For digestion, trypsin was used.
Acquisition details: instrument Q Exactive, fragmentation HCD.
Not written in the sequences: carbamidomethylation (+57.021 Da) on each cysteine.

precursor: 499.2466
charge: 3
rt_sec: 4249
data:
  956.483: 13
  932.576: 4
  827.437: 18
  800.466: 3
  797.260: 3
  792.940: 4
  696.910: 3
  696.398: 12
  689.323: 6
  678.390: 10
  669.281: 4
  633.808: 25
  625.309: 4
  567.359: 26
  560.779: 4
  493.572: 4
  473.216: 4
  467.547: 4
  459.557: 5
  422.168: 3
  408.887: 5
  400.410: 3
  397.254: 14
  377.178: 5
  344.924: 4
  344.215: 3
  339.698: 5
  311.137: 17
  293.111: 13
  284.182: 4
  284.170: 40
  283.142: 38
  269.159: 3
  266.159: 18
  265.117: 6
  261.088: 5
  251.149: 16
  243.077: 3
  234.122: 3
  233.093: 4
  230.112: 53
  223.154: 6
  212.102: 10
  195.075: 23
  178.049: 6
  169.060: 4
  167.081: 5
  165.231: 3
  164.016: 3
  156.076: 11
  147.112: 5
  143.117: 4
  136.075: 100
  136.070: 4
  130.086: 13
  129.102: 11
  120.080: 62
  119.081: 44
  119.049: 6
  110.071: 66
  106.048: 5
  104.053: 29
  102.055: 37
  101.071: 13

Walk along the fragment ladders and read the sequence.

The precursor, m/z 499.2466 with charge state 3+, has neutral mass 1494.718 Da.

The y series is read from the C-terminus and starts from water plus a proton (19.018):
y1 147.112: +128.094 = K
y2 284.170: +137.058 = H
y3 397.254: +113.084 = L/I
y5 567.359: +170.105 = maybe A + V, or G + L/I; order not shown
y6 696.398: +129.039 = E
y7 827.437: +131.039 = M
y8 956.483: +129.046 = E
Difference between MH+ and the last y ion: 539.24 = a gap of unknown composition

b ladder (N-terminus first), start = proton (1.007):
b2 230.112: +229.105 = maybe Q + T; order not shown
b3 377.178: +147.066 = F
b5 669.281: +292.103 = maybe E + Y; order not shown

Across the two ladders, b 377.178 to the complement of y 956.483: 163.07 = Y

These steps get as far as [229.105 Da]FYEME[170.105 Da]LHK, leaving the gaps open. I and L are not distinguished.

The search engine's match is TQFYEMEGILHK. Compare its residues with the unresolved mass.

229.105 = TQ (calculated 229.106)
170.105 = GI (calculated 170.106)
Calculated mass 1494.718 Da; observed 1494.718 Da.

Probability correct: 0.99
Identified fragments:
imm Q	101.071
imm E	102.055
imm M	104.053
imm H	110.071
imm F	120.080
y1-18	129.102
y1-17	130.086
imm Y	136.075
y1	147.112
b2-18	212.102
int LH-28	223.154
b2	230.112
int EM-28	233.093
int EM-18	243.077
int LH	251.149
int EM	261.088
int YE-28	265.117
y2-18	266.159
int FY-28	283.142
y2	284.170
y5^2+	284.182
int YE	293.111
int FY	311.137
y6-18^2+	339.698
b3	377.178
y3	397.254
prec-17^3+	493.572
y5	567.359
y10^2+	633.808
b5	669.281
y6-18	678.390
y11-17^2+	689.323
y6	696.398
y7	827.437
y8	956.483